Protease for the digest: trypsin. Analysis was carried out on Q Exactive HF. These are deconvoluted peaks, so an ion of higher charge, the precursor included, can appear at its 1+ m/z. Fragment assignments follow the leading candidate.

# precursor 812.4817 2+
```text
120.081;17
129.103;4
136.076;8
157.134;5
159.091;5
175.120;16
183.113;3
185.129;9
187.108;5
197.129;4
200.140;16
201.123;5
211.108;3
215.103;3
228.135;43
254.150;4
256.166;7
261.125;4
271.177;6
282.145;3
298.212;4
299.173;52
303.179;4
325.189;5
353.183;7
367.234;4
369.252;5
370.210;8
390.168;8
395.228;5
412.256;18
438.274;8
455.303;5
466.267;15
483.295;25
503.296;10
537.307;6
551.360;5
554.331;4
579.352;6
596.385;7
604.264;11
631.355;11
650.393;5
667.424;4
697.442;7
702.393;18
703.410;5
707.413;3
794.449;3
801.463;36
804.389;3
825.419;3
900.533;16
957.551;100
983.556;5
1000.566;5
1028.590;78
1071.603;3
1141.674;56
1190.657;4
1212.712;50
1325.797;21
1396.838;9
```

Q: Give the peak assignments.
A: y1 +R 175.120 | y2 +Q 303.179 | y4 +SL 503.296 | y5 +Q 631.355 | y6 +A 702.393 | y7 +V 801.463 | y8 +V 900.533 | y9 +G 957.551 | y10 +A 1028.590 | y11 +L 1141.674 | y12 +A 1212.712 | y13 +L 1325.797 | y14 +A 1396.838 | b2 +NL 228.135 | b3 +A 299.173 | b4 +L 412.256 | b5 +A 483.295 | b6 +L 596.385 | b2-NH3 211.108 | b3-NH3 282.145 | b4-NH3 395.228 | b5-NH3 466.267 | b6-NH3 579.352 | b7-NH3 650.393 | b8-NH3 707.413 | a2 200.140 | a3 271.177 | a5 455.303 | int(LA-CO) 157.134 | int(SL-H2O) 183.113 | int(LA) 185.129 | int(SL) 201.123 | int(ALA) 256.166 | int(LAL) 298.212 | int(LALA) 369.252

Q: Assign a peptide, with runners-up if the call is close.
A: NLALALAGVVAQSLQR, near certain

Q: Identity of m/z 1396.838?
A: The identity of the m/z 1396.838 peak is y14: the last 14 residues (ALALAGVVAQSLQR), charge 1+.